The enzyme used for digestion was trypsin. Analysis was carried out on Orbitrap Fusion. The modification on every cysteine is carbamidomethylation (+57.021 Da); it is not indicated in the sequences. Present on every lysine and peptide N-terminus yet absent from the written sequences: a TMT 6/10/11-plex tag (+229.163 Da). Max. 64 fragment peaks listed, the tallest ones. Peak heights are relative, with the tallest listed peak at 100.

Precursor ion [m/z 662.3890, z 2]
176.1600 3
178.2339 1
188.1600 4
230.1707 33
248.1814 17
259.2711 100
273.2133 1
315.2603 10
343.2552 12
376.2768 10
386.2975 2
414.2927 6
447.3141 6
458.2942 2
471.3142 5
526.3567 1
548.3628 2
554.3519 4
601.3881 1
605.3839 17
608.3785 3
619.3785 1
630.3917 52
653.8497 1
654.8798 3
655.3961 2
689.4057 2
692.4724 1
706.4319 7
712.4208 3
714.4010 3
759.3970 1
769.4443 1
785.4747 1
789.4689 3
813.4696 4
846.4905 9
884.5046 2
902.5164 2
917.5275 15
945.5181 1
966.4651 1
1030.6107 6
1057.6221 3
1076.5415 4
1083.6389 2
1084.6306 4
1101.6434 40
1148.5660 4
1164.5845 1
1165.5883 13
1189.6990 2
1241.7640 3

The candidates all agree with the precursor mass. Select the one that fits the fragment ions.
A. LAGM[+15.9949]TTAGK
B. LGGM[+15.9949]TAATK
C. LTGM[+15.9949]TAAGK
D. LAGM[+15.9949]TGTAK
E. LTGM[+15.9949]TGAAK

D; LAGM[+15.9949]TGTAK. Matched b and y ions stand at 6 for A, 3 for B, 2 for C, 8 for D and 3 for E.

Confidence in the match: confident
Fragment ions: 376.2768: y1+; 447.3141: y2+; 548.3628: y3+; 605.3839: y4+; 706.4319: y5+; 343.2552: b1+; 414.2927: b2+; 471.3142: b3+; 689.4057: y5-NH3+; 789.4689: y6-CH4SO+; 846.4905: y7-CH4SO+; 917.5275: y8-CH4SO+; 554.3519: b4-CH4SO+; 655.3961: b5-CH4SO+; 712.4208: b6-CH4SO+; 813.4696: b7-CH4SO+; 884.5046: b8-CH4SO+; 315.2603: a1+; 386.2975: a2+; 630.3917: parent-CH4SO++; 230.1707: intact tag